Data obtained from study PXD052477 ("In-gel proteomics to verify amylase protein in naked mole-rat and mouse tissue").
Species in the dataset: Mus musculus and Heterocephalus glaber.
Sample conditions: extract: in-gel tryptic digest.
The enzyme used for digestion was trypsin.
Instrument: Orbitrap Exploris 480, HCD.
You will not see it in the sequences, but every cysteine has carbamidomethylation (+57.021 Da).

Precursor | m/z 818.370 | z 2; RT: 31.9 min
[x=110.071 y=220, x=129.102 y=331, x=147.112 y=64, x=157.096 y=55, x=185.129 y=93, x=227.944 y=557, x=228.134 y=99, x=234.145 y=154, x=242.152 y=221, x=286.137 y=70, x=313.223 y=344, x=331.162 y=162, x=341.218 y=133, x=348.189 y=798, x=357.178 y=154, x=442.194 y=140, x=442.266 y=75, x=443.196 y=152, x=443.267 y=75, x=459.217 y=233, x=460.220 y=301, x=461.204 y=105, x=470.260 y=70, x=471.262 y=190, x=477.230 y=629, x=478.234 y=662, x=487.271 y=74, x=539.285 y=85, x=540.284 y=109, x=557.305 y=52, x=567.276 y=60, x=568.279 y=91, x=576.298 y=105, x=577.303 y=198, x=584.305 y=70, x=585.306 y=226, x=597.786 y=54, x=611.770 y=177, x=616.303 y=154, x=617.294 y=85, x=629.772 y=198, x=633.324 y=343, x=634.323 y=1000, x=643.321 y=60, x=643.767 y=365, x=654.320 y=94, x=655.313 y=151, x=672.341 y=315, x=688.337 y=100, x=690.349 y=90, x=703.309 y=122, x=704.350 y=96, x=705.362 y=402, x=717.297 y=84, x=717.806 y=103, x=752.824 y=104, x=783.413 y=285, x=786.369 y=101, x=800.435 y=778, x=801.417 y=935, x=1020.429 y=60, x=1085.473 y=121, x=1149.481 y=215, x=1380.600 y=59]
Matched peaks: 487.271 y4 | 616.303 y5 +E | 1020.429 b8 | 1149.481 b9 +E | 643.767 b10²⁺ +H | 717.297 b11²⁺ +F | 752.824 b12²⁺ +A | 185.129 y2-H2O | 1085.473 b9-CH4SO | 786.369 precursor-CH4SO²⁺ | 110.071 imm. H
Best candidate: KQEEQM(+15.99)ETEHFAL 90%
Molecular formula: C69H106N18O26S
Monoisotopic mass: 1634.7246 Da
Intensity explained: 12%
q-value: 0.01